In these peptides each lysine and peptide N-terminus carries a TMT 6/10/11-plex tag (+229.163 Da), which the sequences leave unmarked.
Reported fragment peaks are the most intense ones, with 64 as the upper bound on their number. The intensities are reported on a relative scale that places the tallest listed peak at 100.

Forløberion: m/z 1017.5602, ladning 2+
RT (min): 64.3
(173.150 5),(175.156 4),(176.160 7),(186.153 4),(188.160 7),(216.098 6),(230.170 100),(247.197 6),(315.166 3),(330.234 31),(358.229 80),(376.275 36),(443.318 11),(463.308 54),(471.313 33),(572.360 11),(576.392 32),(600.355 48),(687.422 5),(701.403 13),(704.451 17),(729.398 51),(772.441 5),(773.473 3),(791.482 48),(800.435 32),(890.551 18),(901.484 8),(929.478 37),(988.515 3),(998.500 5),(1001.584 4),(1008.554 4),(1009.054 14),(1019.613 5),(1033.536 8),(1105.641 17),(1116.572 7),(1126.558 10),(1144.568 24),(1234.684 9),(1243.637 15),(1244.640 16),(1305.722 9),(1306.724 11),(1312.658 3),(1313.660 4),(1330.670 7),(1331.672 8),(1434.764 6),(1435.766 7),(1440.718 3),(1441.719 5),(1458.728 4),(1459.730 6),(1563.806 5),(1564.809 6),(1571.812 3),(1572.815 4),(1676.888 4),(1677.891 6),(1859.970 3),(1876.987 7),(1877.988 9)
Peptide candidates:
  QLEEAESQVSQLSK, firm, 99%
Molecular formula: C81[13C]8H150N20[15N]2O31 | Calculated mass: 2033.1046 Da | Precursor error: +0.6 ppm | Share of listed intensity explained: 93% | Cleavages seen: 12 of 13 | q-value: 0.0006 | Observed mass: 2033.106 Da
Interpreted peaks:
m/z 216.10: internal SQ
m/z 230.17: intact tag
m/z 315.17: internal SQV
m/z 330.23: a(1)
m/z 358.23: b(1)
m/z 376.28: y(1)
m/z 443.32: a(2)
m/z 463.31: y(2)
m/z 471.31: b(2)
m/z 572.36: a(3)
m/z 576.39: y(3)
m/z 600.36: b(3)
m/z 687.42: y(4)-NH3
m/z 701.40: a(4)
m/z 704.45: y(4)
m/z 729.40: b(4)
m/z 772.44: a(5)
m/z 773.47: y(5)-H2O
m/z 791.48: y(5)
m/z 800.44: b(5)
m/z 890.55: y(6)
m/z 901.48: a(6)
m/z 929.48: b(6)
m/z 998.50: b(7)-H2O
m/z 1001.58: y(7)-NH3
m/z 1008.55: precursor-H2O^2
m/z 1009.05: precursor-NH3^2
m/z 1105.64: y(8)
m/z 1116.57: a(8)
m/z 1126.56: b(8)-H2O
m/z 1144.57: b(8)
m/z 1234.68: y(9)
m/z 1243.64: b(9)
m/z 1244.64: b(9) 13C
m/z 1305.72: y(10)
m/z 1306.72: y(10) 13C
m/z 1312.66: b(10)-H2O
m/z 1313.66: b(10)-H2O 13C
m/z 1330.67: b(10)
m/z 1331.67: b(10) 13C
m/z 1434.76: y(11)
m/z 1435.77: y(11) 13C
m/z 1440.72: b(11)-H2O
m/z 1441.72: b(11)-H2O 13C
m/z 1458.73: b(11)
m/z 1459.73: b(11) 13C
m/z 1563.81: y(12)
m/z 1564.81: y(12) 13C
m/z 1571.81: b(12)
m/z 1572.82: b(12) 13C
m/z 1676.89: y(13)
m/z 1677.89: y(13) 13C

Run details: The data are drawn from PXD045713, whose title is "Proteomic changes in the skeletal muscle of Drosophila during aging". Sampled organism(s): Drosophila melanogaster. Recorded for this sample: run type: fraction series; strain: w1118; material: thorax (skeletal muscle), male; mixed conditions: age 1 week and 8 weeks; fraction: 7. Digestion was done with trypsin. For these measurements the instrument was Orbitrap Fusion and fragmentation was done by HCD.